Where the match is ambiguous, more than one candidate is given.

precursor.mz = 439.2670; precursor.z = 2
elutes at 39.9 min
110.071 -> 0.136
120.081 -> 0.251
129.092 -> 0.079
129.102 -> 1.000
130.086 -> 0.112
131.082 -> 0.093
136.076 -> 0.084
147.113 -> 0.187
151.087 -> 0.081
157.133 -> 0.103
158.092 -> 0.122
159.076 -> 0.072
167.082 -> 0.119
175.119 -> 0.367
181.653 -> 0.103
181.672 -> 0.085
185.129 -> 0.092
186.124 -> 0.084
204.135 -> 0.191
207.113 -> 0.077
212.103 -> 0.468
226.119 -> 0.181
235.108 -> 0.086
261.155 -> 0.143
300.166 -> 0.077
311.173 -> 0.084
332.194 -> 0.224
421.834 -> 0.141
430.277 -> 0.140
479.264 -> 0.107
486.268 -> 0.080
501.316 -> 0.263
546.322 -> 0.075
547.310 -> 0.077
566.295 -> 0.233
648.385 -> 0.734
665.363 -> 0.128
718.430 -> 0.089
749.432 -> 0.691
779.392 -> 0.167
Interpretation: KTFAIAAR
Confidence: very strong
Chemical formula: C40H68N12O10 | Backbone bonds with an ion: 5 of 7 | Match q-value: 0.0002 | Measured neutral mass: 876.519 Da | Residues the ladder does not order: I5-A7
Matched peaks: 120.08 is Imm-F, 158.09 is y1-NH3, 175.12 is y1, 300.17 is y3-NH3, 430.28 is y4, 501.32 is y5, 648.39 is y6, 749.43 is y7

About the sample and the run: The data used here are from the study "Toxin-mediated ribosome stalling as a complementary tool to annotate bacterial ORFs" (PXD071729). The sample was prepared from Mycobacterium tuberculosis H37Rv. The study uses induction of the ribosome-stalling toxin VapC4 in Mycobacterium tuberculosis to find newly synthesized proteins and help annotate open reading frames. A vapC4 expression plasmid was induced (or not) with anhydrotetracycline in a parental strain and a vapBC4 deletion strain, and nascent proteins were labelled and enriched. The proteins underwent trypsin digestion. Spectra were acquired on Orbitrap Eclipse.